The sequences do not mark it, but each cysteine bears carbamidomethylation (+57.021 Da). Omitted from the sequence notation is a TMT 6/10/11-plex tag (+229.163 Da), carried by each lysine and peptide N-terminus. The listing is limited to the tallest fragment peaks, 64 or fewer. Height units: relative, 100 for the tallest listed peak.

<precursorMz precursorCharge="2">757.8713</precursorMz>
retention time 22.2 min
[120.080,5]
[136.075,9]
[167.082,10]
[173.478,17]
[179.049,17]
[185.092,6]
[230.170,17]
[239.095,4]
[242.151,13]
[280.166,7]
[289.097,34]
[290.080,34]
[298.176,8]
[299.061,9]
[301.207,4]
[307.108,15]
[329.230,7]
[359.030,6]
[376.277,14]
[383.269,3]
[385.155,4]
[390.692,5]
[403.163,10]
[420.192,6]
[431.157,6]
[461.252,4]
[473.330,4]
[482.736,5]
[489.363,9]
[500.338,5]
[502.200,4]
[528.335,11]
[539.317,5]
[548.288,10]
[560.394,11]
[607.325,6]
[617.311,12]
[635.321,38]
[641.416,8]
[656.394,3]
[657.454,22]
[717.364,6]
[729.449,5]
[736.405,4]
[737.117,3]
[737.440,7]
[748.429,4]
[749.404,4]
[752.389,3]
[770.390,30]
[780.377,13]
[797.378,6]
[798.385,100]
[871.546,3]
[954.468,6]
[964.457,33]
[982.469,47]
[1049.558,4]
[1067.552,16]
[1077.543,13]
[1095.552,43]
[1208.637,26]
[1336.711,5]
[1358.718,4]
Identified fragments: y1 179.049, y2 307.108, y3 420.192, y6 717.364, b3 461.252, b4 548.288, b5 635.321, b6 798.385, b8 982.469, b9 1095.552, b10 1208.637, y2-H2O 289.097, y2-NH3 290.080, y3-NH3 403.163, b5-H2O 617.311, b6-H2O 780.377, b8-H2O 964.457, b9-H2O 1077.543, a5 607.325, a6 770.390, a8 954.468, a9 1067.552, int PS-H2O 167.082, int PS 185.092, int LQ 242.151, int PSL-H2O 280.166, int PSL 298.176, int PSLLQ 539.317, imm. Y 136.075, cleaved tag 230.170
Shortlist:
#1 SSGSSYPSLLQC (0.99)
Modified residues: only the fixed ones; Formula: C61[13C]4H104N15[15N]O23S; Calculated mass: 1513.7285 Da; Bond coverage: 8 of 11; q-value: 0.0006; Protein: Trypsin (P00761); Residues: 134-145; Taxon: Sus scrofa; Order taken from the database: S1-G3, P7-S8

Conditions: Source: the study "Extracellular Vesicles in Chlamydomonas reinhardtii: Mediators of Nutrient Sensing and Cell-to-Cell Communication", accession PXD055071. This sample is of Chlamydomonas reinhardtii origin. Conditions of this sample: material: extracellular vesicles from culture medium. Digested with trypsin. Run on Orbitrap Fusion, fragmented with HCD.